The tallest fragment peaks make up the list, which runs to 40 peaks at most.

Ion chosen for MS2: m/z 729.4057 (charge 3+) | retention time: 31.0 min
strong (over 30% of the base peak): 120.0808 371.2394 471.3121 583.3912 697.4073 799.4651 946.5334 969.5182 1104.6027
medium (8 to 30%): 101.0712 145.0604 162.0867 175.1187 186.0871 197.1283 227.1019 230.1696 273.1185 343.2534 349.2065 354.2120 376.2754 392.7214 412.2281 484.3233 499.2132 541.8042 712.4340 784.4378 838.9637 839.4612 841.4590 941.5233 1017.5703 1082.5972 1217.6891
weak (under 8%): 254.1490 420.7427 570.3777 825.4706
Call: [TMT6plex]-LQPESGQISAFSEVLPVR (near certain, 99%)
Formula: C95[13C]4H161N24[15N]O30
Monoisotopic mass: 2185.1946 Da
Share of listed intensity explained: 86%
Peaks accounted for:
101.0712  Q immonium
120.0808  F immonium
145.0604  SG internal
175.1187  y1
186.0871  GQ internal
197.1283  PV internal
227.1019  PE internal
230.1696  intact tag
273.1185  SGQ internal
343.2534  b1
354.2120  y3-NH3
371.2394  y3
471.3121  b2
484.3233  y4
499.2132  PESGQ internal
583.3912  y5
697.4073  b4
712.4340  y6
784.4378  b5
799.4651  y7
841.4590  b6
941.5233  a7
946.5334  y8
969.5182  b7
1017.5703  y9
1082.5972  b8
1104.6027  y10
1217.6891  y11

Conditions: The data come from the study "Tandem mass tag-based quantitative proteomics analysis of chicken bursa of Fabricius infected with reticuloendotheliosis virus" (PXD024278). The sample comes from Gallus gallus. Conditions of this sample: strain: specific-pathogen-free chicken; material: bursa of Fabricius; fraction: 5. Protease used: trypsin. Fragmentation was carried out by HCD, with Q Exactive Plus as the instrument.